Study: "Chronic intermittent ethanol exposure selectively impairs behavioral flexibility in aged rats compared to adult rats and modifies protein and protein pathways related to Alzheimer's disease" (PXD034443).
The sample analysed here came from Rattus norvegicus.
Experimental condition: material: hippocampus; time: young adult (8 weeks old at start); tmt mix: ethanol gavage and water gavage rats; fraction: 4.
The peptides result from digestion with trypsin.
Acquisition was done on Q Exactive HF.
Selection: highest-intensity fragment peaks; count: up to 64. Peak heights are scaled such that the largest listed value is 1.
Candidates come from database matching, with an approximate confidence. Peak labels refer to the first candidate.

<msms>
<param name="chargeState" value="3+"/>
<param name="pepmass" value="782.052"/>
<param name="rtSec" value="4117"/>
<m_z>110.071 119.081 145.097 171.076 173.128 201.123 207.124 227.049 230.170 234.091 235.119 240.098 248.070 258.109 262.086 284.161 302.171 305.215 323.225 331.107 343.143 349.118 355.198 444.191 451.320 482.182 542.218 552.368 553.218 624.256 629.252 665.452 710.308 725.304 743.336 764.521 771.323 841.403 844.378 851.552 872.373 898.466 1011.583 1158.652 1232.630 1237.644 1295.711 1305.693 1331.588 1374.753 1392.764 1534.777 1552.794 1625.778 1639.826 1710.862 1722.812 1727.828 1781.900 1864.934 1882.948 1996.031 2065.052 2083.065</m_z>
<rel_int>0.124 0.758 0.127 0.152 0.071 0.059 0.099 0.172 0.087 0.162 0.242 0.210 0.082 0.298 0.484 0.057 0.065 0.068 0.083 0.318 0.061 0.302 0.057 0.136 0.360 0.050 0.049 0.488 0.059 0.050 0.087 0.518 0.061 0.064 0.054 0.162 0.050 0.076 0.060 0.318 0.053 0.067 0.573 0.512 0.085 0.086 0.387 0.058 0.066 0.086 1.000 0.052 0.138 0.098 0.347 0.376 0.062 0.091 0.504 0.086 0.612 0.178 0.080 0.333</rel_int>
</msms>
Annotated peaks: y1 +K(tmtpro) 451.320, y2 +T 552.368, y3 +L 665.452, y4 +V 764.521, y5 +S 851.552, y6 +C(cam) 1011.583, y7 +F 1158.652, y8 +H 1295.711, y9 +P 1392.764, y10 +C(cam) 1552.794, y11 +S 1639.826, y12 +A 1710.862, y13 +A 1781.900, y14 +T 1882.948, y15 +L 1996.031, y16 +S 2083.065, b2 +TC(cam) 262.086, b3 +S 349.118, y9-H2O 1374.753, y10-H2O 1534.777, y14-H2O 1864.934, y16-H2O 2065.052, b3-H2O 331.107, b4-H2O 444.191, a2 234.091, int(SL-CO) 173.128, int(SL) 201.123, int(PH-CO) 207.124, int(PH) 235.119, int(C(cam)S) 248.070, int(SLT-H2O) 284.161, int(SLT) 302.171, int(SC(cam)PH) 482.182, int(C(cam)PHF) 542.218, int(PHFC(cam)S) 629.252, immonium H 110.071, whole tag 305.215
Best hit: TC(cam)SLTAASC(cam)PHFC(cam)SVLTK(tmtpro) 99%
Chemical formula: C93[13C]7H163N25[15N]2O31S3
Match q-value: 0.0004
From protein: Ribonuclease inhibitor (Rnh1, P29315)
Residues: 317-334
Taxon: Rattus norvegicus
Residues the ladder does not order: T1-C2